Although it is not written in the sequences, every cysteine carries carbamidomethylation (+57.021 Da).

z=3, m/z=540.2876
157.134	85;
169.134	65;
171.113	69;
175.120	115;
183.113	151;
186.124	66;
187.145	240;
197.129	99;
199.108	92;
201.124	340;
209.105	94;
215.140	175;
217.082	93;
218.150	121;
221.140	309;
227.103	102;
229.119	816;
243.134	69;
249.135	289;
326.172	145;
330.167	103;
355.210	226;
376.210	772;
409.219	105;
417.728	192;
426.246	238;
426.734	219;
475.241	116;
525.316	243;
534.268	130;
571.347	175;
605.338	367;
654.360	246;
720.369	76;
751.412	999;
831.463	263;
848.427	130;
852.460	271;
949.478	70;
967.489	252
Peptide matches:
1. ITLEEGKQDPVAYR (90%)
Calculated monoisotopic mass: 1617.8362 Da; Mass error: +2.9 ppm; Matched intensity: 15%; Backbone bonds with an ion: 6 of 13; Protein match: Probable glutamine--tRNA ligase (A0A8R2R210); Position in protein: 413-426; Organism: Bombyx mori; Measured neutral mass: 1617.841 Da; Order taken from the database: I1-T2, L3-K7, P10-V11, A12-Y13
Peaks accounted for:
175.120 y1
409.219 y3
605.338 y5
720.369 y6
848.427 y7
215.140 b2
197.129 b2-H2O
187.145 a2

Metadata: The sample was sourced from Bombyx mori. The sample: material: whole animal; time: pupa, day 3 post-pupation; stage: pupa. The sample was digested using trypsin. The mass spectrometer used was Orbitrap Exploris 480, with HCD as the fragmentation method.